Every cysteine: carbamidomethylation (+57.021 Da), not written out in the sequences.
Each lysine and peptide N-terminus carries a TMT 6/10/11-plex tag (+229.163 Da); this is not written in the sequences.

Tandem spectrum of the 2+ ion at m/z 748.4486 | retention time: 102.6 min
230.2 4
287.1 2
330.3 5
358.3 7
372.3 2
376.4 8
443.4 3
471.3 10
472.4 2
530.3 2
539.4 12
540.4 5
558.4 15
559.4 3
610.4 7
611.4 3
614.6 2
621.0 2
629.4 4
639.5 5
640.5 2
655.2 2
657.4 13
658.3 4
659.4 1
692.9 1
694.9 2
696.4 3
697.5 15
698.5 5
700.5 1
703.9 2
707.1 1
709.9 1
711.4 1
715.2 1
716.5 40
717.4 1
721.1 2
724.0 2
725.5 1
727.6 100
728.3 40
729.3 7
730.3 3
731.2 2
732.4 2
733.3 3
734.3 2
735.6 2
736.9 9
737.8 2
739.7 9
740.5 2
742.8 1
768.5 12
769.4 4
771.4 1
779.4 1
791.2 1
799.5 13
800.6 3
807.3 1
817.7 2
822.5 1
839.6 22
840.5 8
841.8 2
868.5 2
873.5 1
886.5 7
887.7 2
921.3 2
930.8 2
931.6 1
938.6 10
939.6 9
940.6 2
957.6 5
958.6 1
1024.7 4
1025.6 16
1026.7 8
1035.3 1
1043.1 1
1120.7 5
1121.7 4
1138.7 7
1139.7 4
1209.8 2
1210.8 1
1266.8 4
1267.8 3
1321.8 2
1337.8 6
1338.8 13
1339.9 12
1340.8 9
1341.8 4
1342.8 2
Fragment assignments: 376.4: y1, 539.4: y2, 610.4: y3, 697.5: y4, 768.5: y5, 839.6: y6, 938.6: y7, 1025.6: y8, 1138.7: y9, 1209.8: y10, 287.1: b1, 471.3: b3, 558.4: b4, 657.4: b5, 728.3: b6, 799.5: b7, 886.5: b8, 957.6: b9, 639.5: b5-H2O, 868.5: b8-H2O, 330.3: a2, 443.4: a3, 629.4: a5, 739.7: precursor-H2O(2+), 472.4: b3 M+1, 559.4: b4 M+1, 611.4: y3 M+1, 640.5: b5-H2O M+1, 658.3: b5 M+1, 698.5: y4 M+1, 729.3: b6 M+1, 769.4: y5 M+1, 800.6: b7 M+1, 840.5: y6 M+1, 887.7: b8 M+1, 958.6: b9 M+1, 1026.7: y8 M+1, 1139.7: y9 M+1, 1210.8: y10 M+1
Matches:
- GALSVAASAYK | almost certain, 99%
Mods: only the fixed ones
Elemental formula: C62[13C]8H116N14[15N]2O19
Monoisotopic mass: 1494.8812 Da
Precursor error: +1.0 ppm
Cleavages seen: 10 of 10
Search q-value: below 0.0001
From protein: Next to BRCA1 gene 1 protein (NBR1, Q14596)
Location: 888-898
Organism: Homo sapiens
Residues whose order the peaks leave open: none

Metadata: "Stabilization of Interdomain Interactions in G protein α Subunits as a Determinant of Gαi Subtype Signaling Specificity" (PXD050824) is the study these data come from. Sampled organism(s): Homo sapiens. Enzyme: trypsin. Which instrument and fragmentation? Orbitrap Fusion and CID. Fragments were measured at unit resolution, so match them within 0.5 m/z.